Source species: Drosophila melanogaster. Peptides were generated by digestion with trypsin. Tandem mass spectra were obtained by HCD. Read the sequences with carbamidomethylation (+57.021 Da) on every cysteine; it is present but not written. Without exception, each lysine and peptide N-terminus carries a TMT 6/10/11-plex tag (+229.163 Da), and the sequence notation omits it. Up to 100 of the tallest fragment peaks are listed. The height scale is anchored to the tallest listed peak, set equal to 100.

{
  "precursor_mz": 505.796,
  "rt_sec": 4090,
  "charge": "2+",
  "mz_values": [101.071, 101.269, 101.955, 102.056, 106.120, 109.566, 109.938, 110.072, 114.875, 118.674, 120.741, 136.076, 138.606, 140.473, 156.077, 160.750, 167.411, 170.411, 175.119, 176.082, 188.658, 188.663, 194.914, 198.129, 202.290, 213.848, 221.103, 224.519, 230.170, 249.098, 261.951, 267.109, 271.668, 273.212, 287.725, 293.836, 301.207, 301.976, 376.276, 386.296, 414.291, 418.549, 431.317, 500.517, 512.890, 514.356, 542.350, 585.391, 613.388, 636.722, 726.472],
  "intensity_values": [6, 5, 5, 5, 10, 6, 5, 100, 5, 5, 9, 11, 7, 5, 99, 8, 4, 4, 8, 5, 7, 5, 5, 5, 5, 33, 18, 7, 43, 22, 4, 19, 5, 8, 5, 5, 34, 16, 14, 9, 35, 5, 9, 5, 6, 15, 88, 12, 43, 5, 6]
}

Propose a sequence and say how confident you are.
ALQALEH
Assignment confidence: high

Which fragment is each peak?
101.07 (immonium Q), 102.06 (immonium E), 110.07 (immonium H), 156.08 (y1), 230.17 (intact tag), 267.11 (y2-H2O), 273.21 (a1), 301.21 (b1), 386.30 (a2), 414.29 (b2), 514.36 (a3), 542.35 (b3), 585.39 (a4), 613.39 (b4), 726.47 (b5)

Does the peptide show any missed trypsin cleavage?
Zero missed sites.

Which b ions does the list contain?
b1, b2, b3, b4 and b5.

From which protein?
Small ribosomal subunit protein eS19A (RpS19a, P39018), residues 103 to 109.

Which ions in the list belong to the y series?
y1.